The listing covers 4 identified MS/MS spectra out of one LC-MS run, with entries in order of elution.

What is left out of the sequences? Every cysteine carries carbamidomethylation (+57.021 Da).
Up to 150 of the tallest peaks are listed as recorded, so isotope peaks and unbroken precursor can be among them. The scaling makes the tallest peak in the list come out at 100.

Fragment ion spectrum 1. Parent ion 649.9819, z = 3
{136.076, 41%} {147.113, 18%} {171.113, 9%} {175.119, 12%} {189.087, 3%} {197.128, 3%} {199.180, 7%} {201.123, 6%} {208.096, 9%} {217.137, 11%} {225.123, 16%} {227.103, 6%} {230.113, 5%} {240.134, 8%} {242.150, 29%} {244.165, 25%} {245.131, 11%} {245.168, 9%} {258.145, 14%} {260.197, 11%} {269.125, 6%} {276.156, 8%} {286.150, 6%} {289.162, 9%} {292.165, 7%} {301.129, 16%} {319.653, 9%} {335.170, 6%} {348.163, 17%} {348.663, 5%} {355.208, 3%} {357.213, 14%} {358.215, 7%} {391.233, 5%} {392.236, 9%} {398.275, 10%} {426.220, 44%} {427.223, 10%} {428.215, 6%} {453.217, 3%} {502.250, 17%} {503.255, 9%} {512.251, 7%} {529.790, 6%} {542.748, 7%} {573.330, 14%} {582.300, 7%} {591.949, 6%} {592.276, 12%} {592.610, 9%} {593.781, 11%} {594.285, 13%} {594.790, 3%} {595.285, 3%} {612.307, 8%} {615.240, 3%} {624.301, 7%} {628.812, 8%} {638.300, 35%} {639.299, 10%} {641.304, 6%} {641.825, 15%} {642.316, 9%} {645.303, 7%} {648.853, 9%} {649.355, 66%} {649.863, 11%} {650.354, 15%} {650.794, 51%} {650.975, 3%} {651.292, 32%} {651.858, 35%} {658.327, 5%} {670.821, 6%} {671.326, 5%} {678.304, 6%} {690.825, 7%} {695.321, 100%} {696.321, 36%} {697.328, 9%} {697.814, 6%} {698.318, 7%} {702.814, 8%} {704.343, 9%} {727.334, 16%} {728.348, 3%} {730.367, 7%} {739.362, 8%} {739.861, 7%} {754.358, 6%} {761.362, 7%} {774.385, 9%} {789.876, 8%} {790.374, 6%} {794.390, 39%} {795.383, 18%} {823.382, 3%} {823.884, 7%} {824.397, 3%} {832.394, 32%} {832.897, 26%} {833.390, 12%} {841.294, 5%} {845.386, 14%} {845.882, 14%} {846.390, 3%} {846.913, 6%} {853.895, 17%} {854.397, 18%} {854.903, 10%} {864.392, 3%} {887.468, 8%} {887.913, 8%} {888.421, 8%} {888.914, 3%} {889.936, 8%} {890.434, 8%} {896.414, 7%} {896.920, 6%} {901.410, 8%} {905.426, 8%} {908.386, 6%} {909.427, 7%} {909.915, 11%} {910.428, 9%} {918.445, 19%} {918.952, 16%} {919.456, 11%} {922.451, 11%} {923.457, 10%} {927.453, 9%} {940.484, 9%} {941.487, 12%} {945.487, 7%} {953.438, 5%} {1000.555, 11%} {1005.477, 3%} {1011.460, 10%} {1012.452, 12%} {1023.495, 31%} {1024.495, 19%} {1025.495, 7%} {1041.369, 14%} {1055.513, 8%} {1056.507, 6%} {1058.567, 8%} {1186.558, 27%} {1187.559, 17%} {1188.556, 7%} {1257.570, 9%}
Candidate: (carb)-IQGEYKYTQVGPDHNR (98%)
Explained peaks: Imm-Y = 136.076, y1 = 175.119, y2 = 289.162, y5(2+) = 319.653, y6(2+) = 348.163, y6(2+) 13C = 348.663, y3 = 426.220, y3 13C = 427.223, y9(2+) = 512.251, y10(2+) = 593.781, y10(2+) 13C = 594.285, y10(2+) 13C2 = 594.790, y5 = 638.300, y5 13C = 639.299, y6 = 695.321, y6 13C = 696.321, y6 13C2 = 697.328, b12(2+) = 704.343, y12(2+) = 739.362, y12(2+) 13C = 739.861, y7 = 794.390, y14-18(2+) = 823.382, y14-17(2+) = 823.884, y14(2+) = 832.394, y14(2+) 13C = 832.897, y15-17(2+) = 887.913, y15-17(2+) 13C = 888.421, y8-17 = 905.426, y8 = 922.451, y8 13C = 923.457, y9-18 = 1005.477, y9 = 1023.495, y9 13C = 1024.495, y9 13C2 = 1025.495, y10 = 1186.558, y10 13C = 1187.559, y10 13C2 = 1188.556

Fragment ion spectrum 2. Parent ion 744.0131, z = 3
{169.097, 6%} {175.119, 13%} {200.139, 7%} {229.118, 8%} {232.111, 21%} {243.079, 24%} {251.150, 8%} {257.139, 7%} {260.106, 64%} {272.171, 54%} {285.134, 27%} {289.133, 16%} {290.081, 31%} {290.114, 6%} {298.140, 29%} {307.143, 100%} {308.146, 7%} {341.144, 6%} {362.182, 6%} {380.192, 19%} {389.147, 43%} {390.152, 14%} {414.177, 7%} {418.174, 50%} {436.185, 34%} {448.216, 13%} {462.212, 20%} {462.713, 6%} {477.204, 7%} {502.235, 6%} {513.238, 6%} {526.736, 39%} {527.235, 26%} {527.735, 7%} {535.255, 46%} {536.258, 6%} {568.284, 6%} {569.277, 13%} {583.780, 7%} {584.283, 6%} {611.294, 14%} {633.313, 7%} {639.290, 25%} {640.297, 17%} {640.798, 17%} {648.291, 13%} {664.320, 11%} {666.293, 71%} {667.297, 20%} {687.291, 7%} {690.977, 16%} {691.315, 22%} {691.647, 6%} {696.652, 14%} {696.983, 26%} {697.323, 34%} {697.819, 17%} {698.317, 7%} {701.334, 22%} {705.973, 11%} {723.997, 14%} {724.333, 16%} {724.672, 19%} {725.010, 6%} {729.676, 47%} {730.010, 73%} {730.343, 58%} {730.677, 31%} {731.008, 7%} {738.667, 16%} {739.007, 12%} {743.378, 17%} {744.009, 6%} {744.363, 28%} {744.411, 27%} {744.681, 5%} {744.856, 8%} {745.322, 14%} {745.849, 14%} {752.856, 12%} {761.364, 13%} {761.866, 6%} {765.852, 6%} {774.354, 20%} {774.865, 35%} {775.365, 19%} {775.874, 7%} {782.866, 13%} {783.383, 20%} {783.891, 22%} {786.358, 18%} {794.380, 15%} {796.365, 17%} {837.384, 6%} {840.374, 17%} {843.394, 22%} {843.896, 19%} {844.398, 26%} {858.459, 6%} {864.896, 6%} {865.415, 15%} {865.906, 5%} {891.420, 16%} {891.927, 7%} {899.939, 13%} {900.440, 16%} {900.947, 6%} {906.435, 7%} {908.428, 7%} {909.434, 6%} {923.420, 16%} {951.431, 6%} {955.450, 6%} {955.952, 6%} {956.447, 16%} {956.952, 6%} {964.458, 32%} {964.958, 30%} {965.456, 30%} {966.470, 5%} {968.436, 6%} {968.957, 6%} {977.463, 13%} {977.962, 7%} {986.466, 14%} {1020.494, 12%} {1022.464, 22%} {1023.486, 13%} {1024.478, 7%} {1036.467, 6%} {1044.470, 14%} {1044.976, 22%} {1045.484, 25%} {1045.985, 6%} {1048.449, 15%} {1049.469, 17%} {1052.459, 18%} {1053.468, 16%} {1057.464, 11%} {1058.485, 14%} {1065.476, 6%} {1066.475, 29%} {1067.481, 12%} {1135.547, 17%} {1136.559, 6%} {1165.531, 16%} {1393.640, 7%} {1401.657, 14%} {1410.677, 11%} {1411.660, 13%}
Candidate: VCEIHFHEINNK(carb)MVECK (99%)
Explained peaks: a2 = 232.111, b2 = 260.106, y2-18 = 289.133, y2-17 = 290.114, y2 = 307.143, y2 13C = 308.146, int EIH-18 = 362.182, int EIH = 380.192, b3 = 389.147, b3 13C = 390.152, int FHE = 414.177, y3-18 = 418.174, y3 = 436.185, b7(2+) = 462.212, b7(2+) 13C = 462.713, b4 = 502.235, b8(2+) = 526.736, b8(2+) 13C = 527.235, b8(2+) 13C2 = 527.735, y4 = 535.255, y4 13C = 536.258, a5 = 611.294, b5 = 639.290, b5 13C = 640.297, y5-18 = 648.291, y5 = 666.293, y5 13C = 667.297, parent(3+) = 744.009, b12-17(2+) = 774.354, b12(2+) = 782.866, b6 = 786.358, y12(2+) = 796.365, y6 = 837.384, y13(2+) = 864.896, b7 = 923.420, y7 = 951.431, y15-17(2+) = 977.463, y15-17(2+) 13C = 977.962, y8-17 = 1048.449, b8 = 1052.459, b8 13C = 1053.468, y16-17(2+) = 1057.464, y8 = 1065.476, b9 = 1165.531, b11 = 1393.640

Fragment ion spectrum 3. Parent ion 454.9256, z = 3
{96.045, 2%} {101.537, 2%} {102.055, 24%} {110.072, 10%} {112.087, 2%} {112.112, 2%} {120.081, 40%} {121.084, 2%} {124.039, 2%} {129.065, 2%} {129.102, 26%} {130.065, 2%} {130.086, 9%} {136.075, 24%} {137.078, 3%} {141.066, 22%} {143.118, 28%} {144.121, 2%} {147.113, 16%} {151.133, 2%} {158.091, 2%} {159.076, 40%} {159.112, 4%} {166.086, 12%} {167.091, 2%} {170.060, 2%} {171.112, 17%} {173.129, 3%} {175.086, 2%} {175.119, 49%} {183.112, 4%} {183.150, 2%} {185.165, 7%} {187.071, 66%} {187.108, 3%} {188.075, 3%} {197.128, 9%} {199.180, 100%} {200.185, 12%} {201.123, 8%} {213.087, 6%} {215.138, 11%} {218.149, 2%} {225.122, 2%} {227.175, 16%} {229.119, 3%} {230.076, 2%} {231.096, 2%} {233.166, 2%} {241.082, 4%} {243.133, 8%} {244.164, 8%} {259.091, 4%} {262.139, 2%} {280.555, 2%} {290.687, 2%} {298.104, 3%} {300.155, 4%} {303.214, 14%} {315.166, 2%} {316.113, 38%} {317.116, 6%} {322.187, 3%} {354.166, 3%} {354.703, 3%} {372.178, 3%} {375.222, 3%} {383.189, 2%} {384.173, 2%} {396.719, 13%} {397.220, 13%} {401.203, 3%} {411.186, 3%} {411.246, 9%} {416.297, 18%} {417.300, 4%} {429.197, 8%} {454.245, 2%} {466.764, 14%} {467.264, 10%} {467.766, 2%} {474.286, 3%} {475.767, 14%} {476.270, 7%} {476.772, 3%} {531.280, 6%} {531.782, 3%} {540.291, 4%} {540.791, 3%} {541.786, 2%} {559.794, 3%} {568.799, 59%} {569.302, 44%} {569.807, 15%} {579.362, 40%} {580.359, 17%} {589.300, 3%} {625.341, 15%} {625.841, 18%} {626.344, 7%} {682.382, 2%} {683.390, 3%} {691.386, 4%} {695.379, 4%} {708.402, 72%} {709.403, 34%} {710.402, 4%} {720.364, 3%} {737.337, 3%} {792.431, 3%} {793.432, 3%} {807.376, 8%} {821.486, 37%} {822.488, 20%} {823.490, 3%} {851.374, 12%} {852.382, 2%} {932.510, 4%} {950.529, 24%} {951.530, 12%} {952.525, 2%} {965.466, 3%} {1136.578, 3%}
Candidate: LLGEEIEYLKR (99%)
Explained peaks: Imm-E = 102.055, Imm-R-17 = 112.087, Imm-Y = 136.075, Imm-Y 13C = 137.078, int LG-28 = 143.118, int LG-28 13C = 144.121, y1-17 = 158.091, int GE-28 = 159.076, int LG = 171.112, y1 = 175.119, int GE = 187.071, int GE 13C = 188.075, a2 = 199.180, a2 13C = 200.185, int EI-28 = 215.138, int EI-18 = 225.122, b2 = 227.175, int EE-28 = 231.096, int EE-18 = 241.082, int EI = 243.133, int EE = 259.091, int GEE-18 = 298.104, int LGE = 300.155, y2 = 303.214, int GEE = 316.113, int GEE 13C = 317.116, int EEI-18 = 354.166, y5(2+) = 354.703, int EEI = 372.178, y6(2+) = 411.246, y3 = 416.297, y3 13C = 417.300, int LGEE = 429.197, y7-18(2+) = 466.764, y7-18(2+) 13C = 467.264, y7-18(2+) 13C2 = 467.766, y7(2+) = 475.767, y7(2+) 13C = 476.270, y7(2+) 13C2 = 476.772, y8-18(2+) = 531.280, y8-18(2+) 13C = 531.782, y8(2+) = 540.291, y8(2+) 13C = 540.791, y9-18(2+) = 559.794, y9(2+) = 568.799, y9(2+) 13C = 569.302, y9(2+) 13C2 = 569.807, y4 = 579.362, y10(2+) = 625.341, y10(2+) 13C = 625.841, y10(2+) 13C2 = 626.344, y5 = 708.402, y5 13C = 709.403, y5 13C2 = 710.402, y6 = 821.486, y6 13C = 822.488, y6 13C2 = 823.490, y7-18 = 932.510, y7 = 950.529, y7 13C = 951.530

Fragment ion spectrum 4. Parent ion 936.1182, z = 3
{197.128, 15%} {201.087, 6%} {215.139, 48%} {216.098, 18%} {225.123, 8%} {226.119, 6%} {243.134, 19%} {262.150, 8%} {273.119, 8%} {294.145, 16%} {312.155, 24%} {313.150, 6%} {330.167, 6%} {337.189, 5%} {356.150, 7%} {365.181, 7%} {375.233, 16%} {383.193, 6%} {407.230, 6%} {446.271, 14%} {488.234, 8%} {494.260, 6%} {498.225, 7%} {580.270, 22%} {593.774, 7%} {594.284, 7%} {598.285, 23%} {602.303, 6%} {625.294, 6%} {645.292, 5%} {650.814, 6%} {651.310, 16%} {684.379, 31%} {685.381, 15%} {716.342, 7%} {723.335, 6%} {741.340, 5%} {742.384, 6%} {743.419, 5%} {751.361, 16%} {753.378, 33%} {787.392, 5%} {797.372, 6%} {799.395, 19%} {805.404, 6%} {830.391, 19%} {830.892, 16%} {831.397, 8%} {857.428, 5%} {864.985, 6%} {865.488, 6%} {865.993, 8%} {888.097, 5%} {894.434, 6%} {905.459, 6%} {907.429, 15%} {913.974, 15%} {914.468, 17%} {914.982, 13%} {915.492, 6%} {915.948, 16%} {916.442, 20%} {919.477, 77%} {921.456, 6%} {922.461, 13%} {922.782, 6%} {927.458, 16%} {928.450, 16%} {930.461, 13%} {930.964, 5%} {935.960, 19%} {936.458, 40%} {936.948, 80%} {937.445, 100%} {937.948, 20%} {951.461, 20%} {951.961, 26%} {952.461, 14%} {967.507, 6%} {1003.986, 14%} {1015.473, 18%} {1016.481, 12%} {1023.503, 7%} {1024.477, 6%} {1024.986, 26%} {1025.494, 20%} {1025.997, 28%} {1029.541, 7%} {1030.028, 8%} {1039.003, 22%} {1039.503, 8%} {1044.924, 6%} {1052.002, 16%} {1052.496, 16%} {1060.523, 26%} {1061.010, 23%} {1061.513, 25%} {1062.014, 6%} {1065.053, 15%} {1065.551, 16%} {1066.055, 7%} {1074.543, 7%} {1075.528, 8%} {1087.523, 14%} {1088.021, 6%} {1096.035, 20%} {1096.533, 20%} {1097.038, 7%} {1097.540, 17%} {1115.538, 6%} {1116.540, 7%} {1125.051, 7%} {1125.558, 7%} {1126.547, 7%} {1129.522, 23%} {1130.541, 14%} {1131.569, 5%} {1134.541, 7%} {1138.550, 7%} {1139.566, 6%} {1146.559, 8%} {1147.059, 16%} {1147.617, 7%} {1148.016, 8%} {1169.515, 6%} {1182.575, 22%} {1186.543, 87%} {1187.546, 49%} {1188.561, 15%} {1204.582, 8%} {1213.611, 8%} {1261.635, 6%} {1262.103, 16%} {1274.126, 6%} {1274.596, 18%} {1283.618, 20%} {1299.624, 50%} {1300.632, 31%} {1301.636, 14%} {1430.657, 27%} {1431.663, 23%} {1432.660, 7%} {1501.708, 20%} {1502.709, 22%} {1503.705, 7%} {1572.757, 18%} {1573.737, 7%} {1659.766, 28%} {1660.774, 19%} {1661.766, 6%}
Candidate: ELSANTAAFAK(carb)SAAMLGNSEDHTALSR (99%)
Explained peaks: a2 = 215.139, int NT = 216.098, b2-18 = 225.123, b2 = 243.134, y2 = 262.150, int SAN = 273.119, b3-18 = 312.155, b3 = 330.167, y3 = 375.233, b4-18 = 383.193, y4 = 446.271, b5-17 = 498.225, y11(2+) = 593.774, b6-18 = 598.285, y6 = 684.379, y6 13C = 685.381, b8-17 = 741.340, y14(2+) = 751.361, y7 = 799.395, y16(2+) = 830.391, y16(2+) 13C = 830.892, y16(2+) 13C2 = 831.397, y17-17(2+) = 907.429, y17(2+) = 915.948, y17(2+) 13C = 916.442, y8 = 928.450, parent-17(3+) = 930.461, y18(2+) = 951.461, y18(2+) 13C = 951.961, y18(2+) 13C2 = 952.461, y9 = 1015.473, y9 13C = 1016.481, y19(2+) = 1024.986, y19(2+) 13C = 1025.494, y19(2+) 13C2 = 1025.997, y20-17(2+) = 1052.002, y20-17(2+) 13C = 1052.496, y20(2+) = 1060.523, y21-17(2+) = 1087.523, y21-17(2+) 13C = 1088.021, y21(2+) = 1096.035, y21(2+) 13C = 1096.533, y21(2+) 13C2 = 1097.038, y21(2+) 13C3 = 1097.540, y10 = 1129.522, b22(2+) = 1130.541, y22(2+) = 1146.559, y22(2+) 13C = 1147.059, y11-17 = 1169.515, y11 = 1186.543, y11 13C = 1187.546, y12 = 1299.624, y12 13C = 1300.632, y12 13C2 = 1301.636, y13 = 1430.657, y13 13C = 1431.663, y13 13C2 = 1432.660, y14 = 1501.708, y14 13C = 1502.709, y14 13C2 = 1503.705, y15 = 1572.757, y16 = 1659.766, y16 13C = 1660.774, y16 13C2 = 1661.766

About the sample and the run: The sample was obtained from Homo sapiens. Sample details: strain: LoVo. The enzyme used for digestion was trypsin. The spectra were recorded with HCD fragmentation.